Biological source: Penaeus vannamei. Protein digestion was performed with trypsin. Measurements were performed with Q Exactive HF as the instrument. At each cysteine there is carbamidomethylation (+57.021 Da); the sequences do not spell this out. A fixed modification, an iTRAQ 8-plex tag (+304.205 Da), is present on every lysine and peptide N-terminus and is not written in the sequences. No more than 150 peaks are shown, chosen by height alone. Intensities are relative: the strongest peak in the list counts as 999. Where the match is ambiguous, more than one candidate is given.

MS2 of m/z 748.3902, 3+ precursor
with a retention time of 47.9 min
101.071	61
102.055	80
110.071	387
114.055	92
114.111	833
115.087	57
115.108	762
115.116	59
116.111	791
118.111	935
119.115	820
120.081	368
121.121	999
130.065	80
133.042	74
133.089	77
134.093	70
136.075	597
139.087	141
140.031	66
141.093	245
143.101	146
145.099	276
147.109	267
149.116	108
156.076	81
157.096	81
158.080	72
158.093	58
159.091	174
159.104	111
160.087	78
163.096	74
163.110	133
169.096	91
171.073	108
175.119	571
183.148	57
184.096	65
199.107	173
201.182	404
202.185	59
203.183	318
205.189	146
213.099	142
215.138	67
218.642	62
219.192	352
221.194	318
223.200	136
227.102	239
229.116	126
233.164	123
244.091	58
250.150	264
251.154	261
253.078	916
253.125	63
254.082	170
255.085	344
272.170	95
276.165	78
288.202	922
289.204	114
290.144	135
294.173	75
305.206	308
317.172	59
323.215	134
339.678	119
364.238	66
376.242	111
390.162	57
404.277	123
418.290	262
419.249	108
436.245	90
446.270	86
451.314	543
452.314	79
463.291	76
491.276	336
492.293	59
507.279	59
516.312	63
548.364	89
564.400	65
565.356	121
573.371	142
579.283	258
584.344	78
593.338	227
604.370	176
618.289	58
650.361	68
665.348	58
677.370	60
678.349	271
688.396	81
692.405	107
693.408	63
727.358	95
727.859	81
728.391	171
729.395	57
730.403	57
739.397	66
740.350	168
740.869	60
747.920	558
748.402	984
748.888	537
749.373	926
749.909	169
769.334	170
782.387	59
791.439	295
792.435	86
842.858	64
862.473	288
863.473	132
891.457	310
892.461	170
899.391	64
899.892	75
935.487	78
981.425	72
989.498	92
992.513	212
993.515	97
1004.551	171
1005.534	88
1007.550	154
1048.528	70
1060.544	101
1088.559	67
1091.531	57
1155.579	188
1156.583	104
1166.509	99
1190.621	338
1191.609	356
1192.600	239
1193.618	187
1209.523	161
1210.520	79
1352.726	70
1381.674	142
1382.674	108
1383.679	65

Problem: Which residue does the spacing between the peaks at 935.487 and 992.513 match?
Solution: It works out to 57.026, which fits glycine (G) (residue mass 57.021).

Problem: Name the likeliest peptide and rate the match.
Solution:
* NCVLAPEYGNEVFGTIR (99%)

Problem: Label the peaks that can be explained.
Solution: 121.121: reporter ion; 118.111: reporter ion; 288.202: y2; 114.111: reporter ion; 119.115: reporter ion; 116.111: reporter ion; 115.108: reporter ion; 136.075: Y immonium; 175.119: y1; 791.439: b4; 862.473: b5; 678.349: b3; 579.283: b2; 593.338: y5; 992.513: y9; 1155.579: y10; 1381.674: y12; 863.473: b5 isotope; 289.204: y2 isotope; 419.249: b1; 1382.674: y12 isotope; 692.405: y6; 1156.583: y10 isotope; 993.515: y9 isotope; 792.435: b4 isotope; 446.270: y4; 102.055: E immonium; 935.487: y8; 133.042: C(cam) immonium; 650.361: a3; 1088.559: b7; 1383.679: y12 2nd isotope; 693.408: y6 isotope; 115.116: reporter ion; 158.093: y1-NH3; 390.162: internal PEY

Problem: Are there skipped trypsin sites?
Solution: No missed cleavages.

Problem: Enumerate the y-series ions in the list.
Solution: y1, y2, y4, y5, y6, y8, y9, y10 and y12.

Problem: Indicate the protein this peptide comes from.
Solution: U8 snoRNA-decapping enzyme (C7M84_011952, A0A3R7Q6I8), residues 136 to 152.

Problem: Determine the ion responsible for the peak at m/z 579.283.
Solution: Peak at m/z 579.283, assigned b2: the first 2 residues (NC), charge 1+.